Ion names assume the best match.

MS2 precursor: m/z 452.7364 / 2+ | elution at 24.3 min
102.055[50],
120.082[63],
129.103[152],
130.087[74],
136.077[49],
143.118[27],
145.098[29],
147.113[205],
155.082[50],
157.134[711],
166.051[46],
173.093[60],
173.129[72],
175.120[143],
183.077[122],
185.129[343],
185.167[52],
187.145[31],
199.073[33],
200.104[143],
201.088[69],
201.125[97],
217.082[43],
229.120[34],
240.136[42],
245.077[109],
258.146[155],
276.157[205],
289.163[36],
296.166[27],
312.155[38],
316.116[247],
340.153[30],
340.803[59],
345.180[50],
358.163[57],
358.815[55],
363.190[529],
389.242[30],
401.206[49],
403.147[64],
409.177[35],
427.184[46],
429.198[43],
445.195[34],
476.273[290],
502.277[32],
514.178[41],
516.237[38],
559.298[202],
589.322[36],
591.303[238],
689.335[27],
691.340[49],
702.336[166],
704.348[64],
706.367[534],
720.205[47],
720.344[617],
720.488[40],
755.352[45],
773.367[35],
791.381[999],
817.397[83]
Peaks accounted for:
Imm-E: 102.055
y1-H2O+: 129.103
y1-NH3+: 130.087
y1+: 147.113
a2+: 157.134
internal SL-CO: 173.129
b2+: 185.129
internal ES-H2O: 199.073
internal SL: 201.125
internal ES: 217.082
internal DE: 245.077
y2-H2O+: 258.146
y2+: 276.157
internal ADE: 316.116
y3+: 389.242
a4+: 401.206
internal ADES: 403.147
b4+: 429.198
internal DESL: 445.195
y4+: 476.273
b5+: 516.237
y6-H2O+: 702.336
y6+: 720.344
y7-H2O+: 773.367
y7+: 791.381
Best match: LADESLEK (confidence 80%); alternatively EDLASLEK (confidence 10%); alternatively LAEDSLEK (confidence 5%)
Observed mass: 903.458 Da

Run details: Peptides were generated by digestion with trypsin. Acquired on Orbitrap Fusion Lumos.